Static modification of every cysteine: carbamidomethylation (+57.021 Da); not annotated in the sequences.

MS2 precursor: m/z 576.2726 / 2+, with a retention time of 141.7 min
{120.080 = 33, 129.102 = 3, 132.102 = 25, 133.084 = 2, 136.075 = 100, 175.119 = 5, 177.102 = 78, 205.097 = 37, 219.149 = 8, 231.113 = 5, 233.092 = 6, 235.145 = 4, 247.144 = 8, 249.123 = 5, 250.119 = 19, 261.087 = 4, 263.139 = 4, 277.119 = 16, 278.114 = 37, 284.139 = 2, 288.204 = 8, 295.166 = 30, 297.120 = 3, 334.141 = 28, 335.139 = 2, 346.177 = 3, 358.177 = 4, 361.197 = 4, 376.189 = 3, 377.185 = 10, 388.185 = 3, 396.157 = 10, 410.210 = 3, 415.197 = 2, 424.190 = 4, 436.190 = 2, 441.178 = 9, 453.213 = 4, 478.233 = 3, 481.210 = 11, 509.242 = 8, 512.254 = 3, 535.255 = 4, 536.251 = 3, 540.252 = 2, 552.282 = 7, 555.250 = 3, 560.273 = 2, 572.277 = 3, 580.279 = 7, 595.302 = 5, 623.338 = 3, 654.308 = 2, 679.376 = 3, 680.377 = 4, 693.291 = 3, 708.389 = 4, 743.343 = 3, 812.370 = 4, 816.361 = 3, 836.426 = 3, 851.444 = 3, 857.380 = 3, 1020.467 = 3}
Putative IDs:
* GFEFVYNYL	secure, 99%
Mods: none | Chemical formula: C58H74N10O15 | Calculated monoisotopic mass: 1150.5335 Da | Precursor mass error: -2.5 ppm | Share of listed intensity explained: 80% | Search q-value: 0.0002 | Taxon: Homo sapiens | Precursor neutral mass: 1150.531 Da
Ions assigned: 120.080 imm(F) | 132.102 y1 | 136.075 imm(Y) | 177.102 a2 | 205.097 b2 | 219.149 FV-CO internal | 235.145 VY-CO internal | 247.144 FV internal | 249.123 FE-CO internal | 250.119 YN-CO internal | 263.139 VY internal | 277.119 FE internal | 278.114 YN internal | 295.166 y2 | 334.141 b3 | 358.177 EFV-H2O internal | 376.189 EFV internal | 377.185 VYN internal | 410.210 FVY internal | 424.190 FEF internal | 441.178 YNY internal | 453.213 a4 | 481.210 b4 | 552.282 a5 | 555.250 y4-NH3 | 572.277 y4 | 580.279 b5 | 743.343 b6 | 857.380 b7

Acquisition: The sample was obtained from Homo sapiens. Recorded for this sample: material: retinal pigment epithelium, organelle-enriched fraction; clinical group: no AMD (Minnesota Grading System stage 1). For digestion, trypsin was used. Tandem mass spectra were obtained on Orbitrap Fusion Lumos.